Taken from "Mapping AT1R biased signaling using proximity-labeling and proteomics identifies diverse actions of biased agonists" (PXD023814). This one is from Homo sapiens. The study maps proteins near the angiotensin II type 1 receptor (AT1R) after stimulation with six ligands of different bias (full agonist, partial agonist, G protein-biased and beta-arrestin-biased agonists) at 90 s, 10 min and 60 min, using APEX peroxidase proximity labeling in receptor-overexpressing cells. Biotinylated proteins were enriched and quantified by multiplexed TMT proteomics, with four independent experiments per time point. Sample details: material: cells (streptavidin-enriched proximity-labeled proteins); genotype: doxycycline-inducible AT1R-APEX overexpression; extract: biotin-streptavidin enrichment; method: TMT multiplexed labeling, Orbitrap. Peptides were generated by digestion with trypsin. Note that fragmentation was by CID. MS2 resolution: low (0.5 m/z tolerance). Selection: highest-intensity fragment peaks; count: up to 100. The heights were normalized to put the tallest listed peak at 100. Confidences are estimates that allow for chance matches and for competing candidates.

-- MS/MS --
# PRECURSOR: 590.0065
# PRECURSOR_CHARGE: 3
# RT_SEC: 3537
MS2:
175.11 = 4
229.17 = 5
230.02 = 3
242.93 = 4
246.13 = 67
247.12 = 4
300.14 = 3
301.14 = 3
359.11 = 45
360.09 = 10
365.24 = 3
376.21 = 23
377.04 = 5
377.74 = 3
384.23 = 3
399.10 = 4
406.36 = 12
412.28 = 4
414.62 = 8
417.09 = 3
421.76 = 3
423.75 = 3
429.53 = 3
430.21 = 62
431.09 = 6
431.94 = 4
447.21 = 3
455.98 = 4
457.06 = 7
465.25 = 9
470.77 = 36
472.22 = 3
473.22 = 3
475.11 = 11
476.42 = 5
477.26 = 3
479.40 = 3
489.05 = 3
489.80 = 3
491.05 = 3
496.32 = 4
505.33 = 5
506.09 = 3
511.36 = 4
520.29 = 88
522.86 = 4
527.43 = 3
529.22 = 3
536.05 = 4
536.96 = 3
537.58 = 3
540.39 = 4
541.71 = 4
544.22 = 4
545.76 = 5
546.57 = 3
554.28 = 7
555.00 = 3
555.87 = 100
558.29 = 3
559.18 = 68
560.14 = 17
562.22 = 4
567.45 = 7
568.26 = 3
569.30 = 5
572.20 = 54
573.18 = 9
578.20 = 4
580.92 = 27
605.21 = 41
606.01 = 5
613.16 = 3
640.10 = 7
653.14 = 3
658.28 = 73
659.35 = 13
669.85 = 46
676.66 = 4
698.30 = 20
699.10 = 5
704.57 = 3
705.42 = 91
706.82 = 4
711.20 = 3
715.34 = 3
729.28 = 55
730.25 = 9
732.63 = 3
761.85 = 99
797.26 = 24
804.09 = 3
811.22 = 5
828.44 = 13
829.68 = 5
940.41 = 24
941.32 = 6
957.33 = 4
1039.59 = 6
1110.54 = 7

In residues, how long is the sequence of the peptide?
Residues: 14.

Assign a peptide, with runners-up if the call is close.
[TMT6plex]-EPLELEVAVEALAR (firm, 99%)

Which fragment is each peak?
555.87 b8²⁺ | 761.85 b12²⁺ | 705.42 y13²⁺ or b11²⁺ | 520.29 b7²⁺ | 658.28 y6 | 559.18 y5 | 246.13 y2 | 430.21 y4 | 729.28 y7 | 669.85 b10²⁺ | 359.11 y3 or b1 | 605.21 b9²⁺ | 940.41 b6 | 797.26 b13²⁺ | 698.30 b4 | 560.14 y5 isotope | 659.35 y6 isotope | 828.44 y8 | 406.36 b5²⁺ or y8-NH3²⁺ | 730.25 y7 isotope | 414.62 y8²⁺ | 1110.54 b8 | 431.09 y4 isotope | 1039.59 b7 | 941.32 b6 isotope | 569.30 b3 | 699.10 b4 isotope | 175.11 y1